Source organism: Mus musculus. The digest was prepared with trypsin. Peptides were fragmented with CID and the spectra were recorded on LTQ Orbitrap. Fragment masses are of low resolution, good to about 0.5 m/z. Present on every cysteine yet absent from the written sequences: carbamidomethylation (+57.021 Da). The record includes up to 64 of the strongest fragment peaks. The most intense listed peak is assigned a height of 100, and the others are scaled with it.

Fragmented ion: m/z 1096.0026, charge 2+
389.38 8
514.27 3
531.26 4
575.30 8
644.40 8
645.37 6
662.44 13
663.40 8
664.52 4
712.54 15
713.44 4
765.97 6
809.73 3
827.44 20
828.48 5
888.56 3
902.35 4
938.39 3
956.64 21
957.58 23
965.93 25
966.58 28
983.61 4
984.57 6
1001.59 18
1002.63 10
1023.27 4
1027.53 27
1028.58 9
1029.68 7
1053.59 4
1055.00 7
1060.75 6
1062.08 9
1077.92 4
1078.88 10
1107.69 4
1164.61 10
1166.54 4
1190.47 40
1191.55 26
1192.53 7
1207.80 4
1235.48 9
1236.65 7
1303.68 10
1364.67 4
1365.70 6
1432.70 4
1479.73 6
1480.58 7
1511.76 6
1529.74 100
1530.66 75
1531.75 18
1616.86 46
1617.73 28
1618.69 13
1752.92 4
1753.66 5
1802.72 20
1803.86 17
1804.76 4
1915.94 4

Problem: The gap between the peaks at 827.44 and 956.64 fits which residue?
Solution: The gap equals 129.20 and corresponds to glutamate (E), which has a residue mass of 129.04.

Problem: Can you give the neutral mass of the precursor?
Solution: Taking the proton mass 1.00728 off the m/z and then multiplying by 2 gives 2189.991 Da.

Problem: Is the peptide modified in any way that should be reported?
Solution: No reportable modification.

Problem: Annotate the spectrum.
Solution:
- 712.54: y6
- 827.44: y7
- 956.64: y8
- 1027.53: y9
- 514.27: y9^2
- 1190.47: y10
- 1303.68: y11
- 1432.70: y12
- 1529.74: y13
- 1616.86: y14
- 1802.72: y15
- 965.93: y16^2
- 389.38: b3
- 575.30: b4
- 662.44: b5
- 888.56: b7
- 1001.59: b8
- 1164.61: b9
- 1364.67: b11
- 1479.73: b12
- 1752.92: b15
- 1915.94: b16
- 938.39: y8-18
- 1511.76: y13-18
- 644.40: b5-18
- 983.61: b8-18
- 984.57: b8-17
- 713.44: y6 M+1
- 828.48: y7 M+1
- 1002.63: b8 M+1
- 1028.58: y9 M+1
- 1191.55: y10 M+1
- 1480.58: b12 M+1
- 1530.66: y13 M+1
- 1617.73: y14 M+1
- 1803.86: y15 M+1

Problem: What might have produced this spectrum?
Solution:
#1 FIQWSPEIYAEDSGEYTR (confidence 99%)

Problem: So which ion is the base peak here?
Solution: That's y13 at m/z 1529.74, in other words the last 13 residues (PEIYAEDSGEYTR), charge 1+.

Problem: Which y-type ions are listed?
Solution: y6, y7, y8, y9, y10, y11, y12, y13, y14, y15 and y16.